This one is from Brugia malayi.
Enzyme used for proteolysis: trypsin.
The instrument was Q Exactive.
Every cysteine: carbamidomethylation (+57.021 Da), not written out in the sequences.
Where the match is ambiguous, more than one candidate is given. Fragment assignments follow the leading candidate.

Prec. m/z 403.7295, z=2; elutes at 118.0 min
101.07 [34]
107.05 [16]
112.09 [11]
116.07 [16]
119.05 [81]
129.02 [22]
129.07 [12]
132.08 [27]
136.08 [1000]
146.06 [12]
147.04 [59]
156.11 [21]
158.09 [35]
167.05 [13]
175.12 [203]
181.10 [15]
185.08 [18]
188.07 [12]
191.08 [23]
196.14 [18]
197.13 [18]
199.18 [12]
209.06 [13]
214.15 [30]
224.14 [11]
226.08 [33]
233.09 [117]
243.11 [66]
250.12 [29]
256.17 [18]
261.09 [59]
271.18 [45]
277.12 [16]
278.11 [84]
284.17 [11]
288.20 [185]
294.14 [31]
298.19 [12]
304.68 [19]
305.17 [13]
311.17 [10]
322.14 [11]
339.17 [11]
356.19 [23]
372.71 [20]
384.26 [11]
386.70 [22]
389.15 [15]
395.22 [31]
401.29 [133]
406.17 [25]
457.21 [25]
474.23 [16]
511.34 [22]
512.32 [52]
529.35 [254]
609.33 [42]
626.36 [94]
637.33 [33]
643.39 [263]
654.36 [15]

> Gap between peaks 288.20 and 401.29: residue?
The match is leucine or isoleucine (L/I): gap 113.09, residue mass 113.08.

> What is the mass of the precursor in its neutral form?
That works out to 805.444 Da: (m/z − 1.00728) × 2.

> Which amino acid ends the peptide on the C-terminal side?
Arginine, R.

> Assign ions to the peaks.
175.12: y1 +R, 288.20: y2 +I, 401.29: y3 +I, 529.35: y5 +GA, 278.11: b3 +GGY, 406.17: b5 +GA, 158.09: y1-NH3, 271.18: y2-NH3, 384.26: y3-NH3, 512.32: y5-NH3, 250.12: a3, 395.22: precursor-NH3++, 101.07: int(GA-CO), 129.07: int(GA), 112.09: immonium R-NH3, 136.08: immonium Y

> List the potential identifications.
GGYGAIIR
Estimated confidence: almost certain, 98%

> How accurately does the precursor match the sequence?
Error in ppm: -0.2 (calculated m/z 403.7296).